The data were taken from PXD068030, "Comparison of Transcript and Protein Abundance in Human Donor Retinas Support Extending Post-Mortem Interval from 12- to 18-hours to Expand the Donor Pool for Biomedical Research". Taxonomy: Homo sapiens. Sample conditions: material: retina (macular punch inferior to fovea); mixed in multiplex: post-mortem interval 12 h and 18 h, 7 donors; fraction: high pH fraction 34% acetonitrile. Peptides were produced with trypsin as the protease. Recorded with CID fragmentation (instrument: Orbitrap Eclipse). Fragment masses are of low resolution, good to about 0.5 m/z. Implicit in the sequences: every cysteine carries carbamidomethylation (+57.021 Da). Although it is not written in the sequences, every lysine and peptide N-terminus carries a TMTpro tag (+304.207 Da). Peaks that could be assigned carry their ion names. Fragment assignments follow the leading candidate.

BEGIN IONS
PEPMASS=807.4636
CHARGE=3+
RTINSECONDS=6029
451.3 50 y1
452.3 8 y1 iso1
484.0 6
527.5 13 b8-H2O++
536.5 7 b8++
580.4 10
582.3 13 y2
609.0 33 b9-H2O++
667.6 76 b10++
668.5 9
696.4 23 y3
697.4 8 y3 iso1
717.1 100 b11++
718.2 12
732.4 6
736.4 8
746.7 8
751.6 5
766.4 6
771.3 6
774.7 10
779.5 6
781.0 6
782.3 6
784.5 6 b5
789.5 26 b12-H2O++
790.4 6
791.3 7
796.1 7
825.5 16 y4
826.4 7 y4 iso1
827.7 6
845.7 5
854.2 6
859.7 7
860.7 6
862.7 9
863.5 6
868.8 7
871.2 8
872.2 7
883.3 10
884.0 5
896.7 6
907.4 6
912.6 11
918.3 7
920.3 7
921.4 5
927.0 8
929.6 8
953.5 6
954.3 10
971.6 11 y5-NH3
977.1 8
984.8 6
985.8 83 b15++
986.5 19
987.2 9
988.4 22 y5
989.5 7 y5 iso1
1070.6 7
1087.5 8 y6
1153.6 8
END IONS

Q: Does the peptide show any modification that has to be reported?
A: Nope.

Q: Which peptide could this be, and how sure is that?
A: VIPAVSISYVVYENMK
P(correct): 0.99

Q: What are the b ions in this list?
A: b5, b8, b10, b11 and b15.

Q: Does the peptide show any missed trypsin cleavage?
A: Zero missed sites.

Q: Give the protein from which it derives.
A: Mitochondrial adenyl nucleotide antiporter SLC25A23 (SLC25A23, Q9BV35), residues 445 to 460.